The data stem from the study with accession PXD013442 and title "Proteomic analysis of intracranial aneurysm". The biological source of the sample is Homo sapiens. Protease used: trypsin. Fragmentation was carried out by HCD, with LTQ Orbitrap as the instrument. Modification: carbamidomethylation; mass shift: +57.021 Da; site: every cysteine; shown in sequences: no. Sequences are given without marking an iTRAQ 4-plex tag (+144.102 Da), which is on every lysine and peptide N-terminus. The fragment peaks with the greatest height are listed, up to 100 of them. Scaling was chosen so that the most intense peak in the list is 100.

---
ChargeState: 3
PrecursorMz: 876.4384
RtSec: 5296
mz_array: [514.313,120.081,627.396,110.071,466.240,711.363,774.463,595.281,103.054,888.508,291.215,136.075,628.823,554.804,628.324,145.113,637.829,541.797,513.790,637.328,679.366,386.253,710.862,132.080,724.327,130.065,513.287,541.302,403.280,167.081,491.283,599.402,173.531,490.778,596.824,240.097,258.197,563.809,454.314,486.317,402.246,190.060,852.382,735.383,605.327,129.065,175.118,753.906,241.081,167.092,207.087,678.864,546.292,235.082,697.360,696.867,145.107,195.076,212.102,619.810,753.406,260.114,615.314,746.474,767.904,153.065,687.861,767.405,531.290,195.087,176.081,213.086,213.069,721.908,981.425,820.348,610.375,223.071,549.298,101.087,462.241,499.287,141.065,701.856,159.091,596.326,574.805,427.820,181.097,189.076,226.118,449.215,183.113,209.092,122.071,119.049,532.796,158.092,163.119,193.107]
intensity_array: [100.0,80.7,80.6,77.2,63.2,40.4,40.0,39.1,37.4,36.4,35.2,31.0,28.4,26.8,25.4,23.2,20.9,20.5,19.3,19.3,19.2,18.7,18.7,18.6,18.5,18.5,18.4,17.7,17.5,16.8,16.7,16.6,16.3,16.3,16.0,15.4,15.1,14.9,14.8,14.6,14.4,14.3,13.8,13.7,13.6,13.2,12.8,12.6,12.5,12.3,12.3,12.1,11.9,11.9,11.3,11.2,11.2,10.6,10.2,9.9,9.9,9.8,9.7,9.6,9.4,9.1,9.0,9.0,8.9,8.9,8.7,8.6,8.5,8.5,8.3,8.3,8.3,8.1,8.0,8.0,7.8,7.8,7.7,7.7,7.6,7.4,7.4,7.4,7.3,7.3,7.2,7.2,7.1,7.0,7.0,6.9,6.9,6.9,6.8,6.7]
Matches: {"LQQLFNHTM(ox)FILEQEEYQR": "confident"}
Modifications: oxidation on M9 | Formula: C115[13C]3H179N30[15N]O35S | Error: -1.4 ppm | Share of listed intensity explained: 52% | Bonds covered: 17 of 18 | Order not fixed by the main ion series: Y17-Q18
Marked peaks: Imm-H = 110.071; Imm-F = 120.081; Imm-Y = 136.075; y1-NH3 = 158.092; y1 = 175.118; b1 = 258.197; b2 = 386.253; y3-NH3 = 449.215; y3 = 466.240; a3 = 486.317; b7²⁺ = 513.287; b7²⁺+i = 513.790; b3 = 514.313; b8-H2O²⁺ = 554.804; b8²⁺ = 563.809; y4 = 595.281; a4 = 599.402; b4-NH3 = 610.375; b4 = 627.396; b9-H2O²⁺ = 628.324; b9-NH3²⁺ = 628.823; b9²⁺ = 637.328; b9²⁺+i = 637.829; b10-H2O²⁺ = 701.856; b10²⁺ = 710.862; y5 = 724.327; a5 = 746.474; b11²⁺ = 767.405; b11²⁺+i = 767.904; b5 = 774.463; y6 = 852.382; b6 = 888.508; y7 = 981.425